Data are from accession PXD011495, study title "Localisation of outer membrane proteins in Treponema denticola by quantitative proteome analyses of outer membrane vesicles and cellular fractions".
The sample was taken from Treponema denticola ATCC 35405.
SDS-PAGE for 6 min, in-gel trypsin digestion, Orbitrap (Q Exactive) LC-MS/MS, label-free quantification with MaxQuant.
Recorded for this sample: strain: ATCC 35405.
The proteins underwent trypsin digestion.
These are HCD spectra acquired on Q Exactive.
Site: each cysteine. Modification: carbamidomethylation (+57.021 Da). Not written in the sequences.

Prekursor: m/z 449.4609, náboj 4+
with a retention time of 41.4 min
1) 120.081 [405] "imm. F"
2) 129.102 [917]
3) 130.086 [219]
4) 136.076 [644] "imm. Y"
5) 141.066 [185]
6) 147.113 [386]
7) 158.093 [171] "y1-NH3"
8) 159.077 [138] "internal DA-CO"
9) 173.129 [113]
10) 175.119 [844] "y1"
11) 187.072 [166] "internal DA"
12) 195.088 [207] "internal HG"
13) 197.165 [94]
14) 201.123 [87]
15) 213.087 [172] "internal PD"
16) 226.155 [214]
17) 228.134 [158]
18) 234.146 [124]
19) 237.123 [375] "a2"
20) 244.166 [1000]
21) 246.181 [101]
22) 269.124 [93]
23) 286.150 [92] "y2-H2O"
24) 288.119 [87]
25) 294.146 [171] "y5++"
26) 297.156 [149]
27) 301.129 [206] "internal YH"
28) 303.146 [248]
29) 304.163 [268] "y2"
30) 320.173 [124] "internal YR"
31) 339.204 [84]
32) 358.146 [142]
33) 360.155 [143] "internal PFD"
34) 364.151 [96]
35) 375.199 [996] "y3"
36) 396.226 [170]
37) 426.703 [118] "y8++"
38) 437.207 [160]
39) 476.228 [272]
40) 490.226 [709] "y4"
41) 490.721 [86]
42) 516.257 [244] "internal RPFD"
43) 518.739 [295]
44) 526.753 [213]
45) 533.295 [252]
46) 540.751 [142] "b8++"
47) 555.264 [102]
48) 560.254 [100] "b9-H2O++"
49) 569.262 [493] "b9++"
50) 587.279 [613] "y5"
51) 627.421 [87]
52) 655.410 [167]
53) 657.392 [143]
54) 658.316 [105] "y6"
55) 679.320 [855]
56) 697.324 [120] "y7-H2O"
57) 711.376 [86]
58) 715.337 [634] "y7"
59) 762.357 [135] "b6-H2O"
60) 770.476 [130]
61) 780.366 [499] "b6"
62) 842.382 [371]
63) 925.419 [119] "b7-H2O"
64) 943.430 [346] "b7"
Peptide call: TYRPFDYHGAPDAER [near certain, 99%]
Mods: none
Chemical formula: C80H111N23O25
Theoretical neutral mass: 1793.8121 Da
Precursor mass error: +1.3 ppm
Share of listed intensity explained: 55%
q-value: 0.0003
Protein's organism: Treponema denticola
Neutral mass: 1793.814 Da